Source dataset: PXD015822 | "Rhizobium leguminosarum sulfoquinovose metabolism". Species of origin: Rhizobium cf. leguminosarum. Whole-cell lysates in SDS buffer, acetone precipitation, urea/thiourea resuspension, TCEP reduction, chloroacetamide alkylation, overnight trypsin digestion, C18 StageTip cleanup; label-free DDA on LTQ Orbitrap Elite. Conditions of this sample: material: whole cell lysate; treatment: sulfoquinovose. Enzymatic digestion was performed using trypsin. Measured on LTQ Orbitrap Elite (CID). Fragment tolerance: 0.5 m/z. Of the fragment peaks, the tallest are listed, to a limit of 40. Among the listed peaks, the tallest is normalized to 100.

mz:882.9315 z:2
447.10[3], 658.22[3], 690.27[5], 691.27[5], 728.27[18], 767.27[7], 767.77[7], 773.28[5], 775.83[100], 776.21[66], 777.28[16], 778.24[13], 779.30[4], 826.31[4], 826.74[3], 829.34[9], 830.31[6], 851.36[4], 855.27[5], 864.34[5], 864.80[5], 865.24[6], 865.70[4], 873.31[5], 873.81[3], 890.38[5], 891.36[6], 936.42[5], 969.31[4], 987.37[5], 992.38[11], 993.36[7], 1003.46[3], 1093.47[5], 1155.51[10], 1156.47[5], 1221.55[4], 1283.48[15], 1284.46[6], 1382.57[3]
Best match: ITPAVQYYGNYFGGSK
Certainty: 0.99
Chemical formula: C83H117N19O24; Intensity explained: 45%; Cleavages seen: 8 of 15; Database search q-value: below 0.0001
Peak assignments:
y6	658.22
b7	773.28
y14++	775.83
y15++	826.31
y8	829.34
y8 13C	830.31
b8	936.42
y9	992.38
y10	1155.51
y10 13C	1156.47
y11	1283.48
y11 13C	1284.46
y12	1382.57